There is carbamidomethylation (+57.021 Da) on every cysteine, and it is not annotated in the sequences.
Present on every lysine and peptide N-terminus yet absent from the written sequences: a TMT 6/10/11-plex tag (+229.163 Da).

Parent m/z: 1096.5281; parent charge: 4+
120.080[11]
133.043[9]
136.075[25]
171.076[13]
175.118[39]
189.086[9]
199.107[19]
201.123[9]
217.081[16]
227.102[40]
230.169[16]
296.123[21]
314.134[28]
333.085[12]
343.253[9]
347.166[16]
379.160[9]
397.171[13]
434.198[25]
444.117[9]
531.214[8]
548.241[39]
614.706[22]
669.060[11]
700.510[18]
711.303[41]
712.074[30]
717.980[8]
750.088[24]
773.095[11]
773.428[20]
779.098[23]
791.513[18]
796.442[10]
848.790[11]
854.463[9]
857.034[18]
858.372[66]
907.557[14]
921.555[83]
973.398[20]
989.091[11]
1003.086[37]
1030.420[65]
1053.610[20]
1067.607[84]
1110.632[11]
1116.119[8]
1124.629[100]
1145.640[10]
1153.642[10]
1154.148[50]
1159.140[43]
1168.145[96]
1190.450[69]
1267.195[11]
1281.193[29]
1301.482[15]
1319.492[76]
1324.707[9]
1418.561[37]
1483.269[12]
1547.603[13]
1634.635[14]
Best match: IKPTRPLGLFMEYENSPESTSEVECGDFYNSGDR
P(correct): 0.99
Close rivals: -
Mods: only the fixed ones
Chemical formula: C185[13C]8H294N46[15N]2O64S2
Calculated mass: 4382.0877 Da
Precursor error: -1.0 ppm
Taxon: Mus musculus
Order not shown by the fragments: P3-L9, P17-E18, G32-D33
Assigned peaks:
  175.118 y1
  347.166 y3
  434.198 y4
  548.241 y5
  711.303 y6
  858.372 y7
  973.398 y8
  1030.420 y9
  1190.450 y10
  1319.492 y11
  1418.561 y12
  1547.603 y13
  1634.635 y14
  343.253 b1
  700.510 b2
  717.980 b9++
  791.513 b10++
  857.034 b11++
  921.555 b12++
  614.706 b12+++
  1003.086 b13++
  669.060 b13+++
  1067.607 b14++
  712.074 b14+++
  1124.629 b15++
  750.088 b15+++
  1168.145 b16++
  779.098 b16+++
  1281.193 b18++
  854.463 b18+++
  1324.707 b19++
  1483.269 b22++
  531.214 y5-NH3
  1301.482 y11-H2O
  1116.119 b15-NH3++
  1159.140 b16-H2O++
  171.076 int(ST-H2O)
  189.086 int(ST)
  199.107 int(PT)
  217.081 int(ES)
  227.102 int(PE)
  296.123 int(SPE-H2O)
  314.134 int(SPE)
  333.085 int(CGD)
  120.080 imm F
  133.043 imm C(cam)
  136.075 imm Y
  230.169 cleaved tag

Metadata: Sample origin: Mus musculus. Tissue-resolved proteome and N-glycoproteome atlas of adult male and female C57BL/6N mice across many tissues. Each tissue was analysed as a TMT 11-plex set of five males and five females plus a pooled reference. Recorded for this sample: strain: C57BL/6N; sex: male and female mixed in TMT set. Cleaved with trypsin. MS/MS on Orbitrap Exploris 240, fragmentation by HCD.